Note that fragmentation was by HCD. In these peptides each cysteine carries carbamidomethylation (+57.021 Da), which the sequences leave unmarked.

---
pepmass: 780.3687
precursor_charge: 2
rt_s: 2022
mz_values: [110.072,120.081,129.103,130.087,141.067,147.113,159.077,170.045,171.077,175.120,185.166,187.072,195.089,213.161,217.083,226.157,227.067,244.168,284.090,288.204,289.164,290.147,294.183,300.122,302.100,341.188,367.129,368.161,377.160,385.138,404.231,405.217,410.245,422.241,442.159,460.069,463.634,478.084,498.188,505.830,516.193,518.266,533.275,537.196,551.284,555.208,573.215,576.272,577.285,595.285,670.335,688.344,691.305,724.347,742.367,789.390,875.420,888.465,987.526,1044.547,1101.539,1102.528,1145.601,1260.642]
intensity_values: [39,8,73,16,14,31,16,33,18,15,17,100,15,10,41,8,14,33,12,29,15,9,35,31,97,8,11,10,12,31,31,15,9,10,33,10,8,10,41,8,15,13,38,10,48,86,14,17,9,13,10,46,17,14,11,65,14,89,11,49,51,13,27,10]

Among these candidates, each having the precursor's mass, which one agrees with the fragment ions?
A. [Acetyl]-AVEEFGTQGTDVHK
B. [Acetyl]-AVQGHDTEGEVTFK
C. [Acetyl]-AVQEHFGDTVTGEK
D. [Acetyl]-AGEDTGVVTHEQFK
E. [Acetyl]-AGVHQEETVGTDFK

The answer is [Acetyl]-AGEDTGVVTHEQFK, option D. Per candidate, the matched b and y ions number 1 for A, 3 for B, 2 for C, 15 for D and 4 for E.

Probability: 90%
Fragment assignments: y1 +K = 147.11, y2 +F = 294.18, y3 +Q = 422.24, y4 +E = 551.28, y5 +H = 688.34, y6 +T = 789.39, y7 +V = 888.47, y8 +V = 987.53, y9 +G = 1044.55, y10 +T = 1145.60, y11 +D = 1260.64, b2 +[Acetyl]-AG = 171.08, b3 +E = 300.12, b5 +DT = 516.19, b6 +G = 573.22, y1-H2O = 129.10, y1-NH3 = 130.09, y3-H2O = 404.23, y3-NH3 = 405.22, y4-H2O = 533.28, y5-H2O = 670.34, b5-H2O = 498.19, b6-H2O = 555.21, int TG-H2O = 141.07, int TG = 159.08, int GE = 187.07, int DT = 217.08, int GED-H2O = 284.09, int GED = 302.10, int THE = 368.16, imm H = 110.07, imm F = 120.08